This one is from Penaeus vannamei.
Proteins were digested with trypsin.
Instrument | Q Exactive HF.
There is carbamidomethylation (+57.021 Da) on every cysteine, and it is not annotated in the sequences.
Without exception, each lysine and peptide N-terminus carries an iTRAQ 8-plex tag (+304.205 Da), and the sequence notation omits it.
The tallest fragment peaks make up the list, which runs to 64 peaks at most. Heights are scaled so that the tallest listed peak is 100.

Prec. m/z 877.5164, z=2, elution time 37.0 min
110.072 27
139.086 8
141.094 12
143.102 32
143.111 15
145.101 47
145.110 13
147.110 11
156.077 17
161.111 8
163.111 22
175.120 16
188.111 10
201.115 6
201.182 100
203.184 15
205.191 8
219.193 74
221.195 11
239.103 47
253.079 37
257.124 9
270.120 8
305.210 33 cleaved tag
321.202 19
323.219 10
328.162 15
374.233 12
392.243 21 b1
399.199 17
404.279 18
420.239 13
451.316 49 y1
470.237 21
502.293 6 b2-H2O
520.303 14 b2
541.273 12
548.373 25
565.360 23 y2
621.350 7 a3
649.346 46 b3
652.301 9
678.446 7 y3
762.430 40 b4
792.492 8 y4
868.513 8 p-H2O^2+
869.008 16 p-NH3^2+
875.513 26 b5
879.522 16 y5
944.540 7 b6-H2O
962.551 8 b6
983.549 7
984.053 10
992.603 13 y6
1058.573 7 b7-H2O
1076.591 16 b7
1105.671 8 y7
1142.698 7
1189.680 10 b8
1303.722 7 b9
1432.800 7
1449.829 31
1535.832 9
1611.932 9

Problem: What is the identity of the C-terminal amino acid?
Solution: K (lysine).

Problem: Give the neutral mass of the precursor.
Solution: 1753.018 Da, from (m/z − 1.00728) × 2.

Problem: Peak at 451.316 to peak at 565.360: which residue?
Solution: The residue mass of asparagine (N) is 114.043, which matches the gap of 114.044.

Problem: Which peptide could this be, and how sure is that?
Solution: SQEILSNINK
Chance of being right: 99%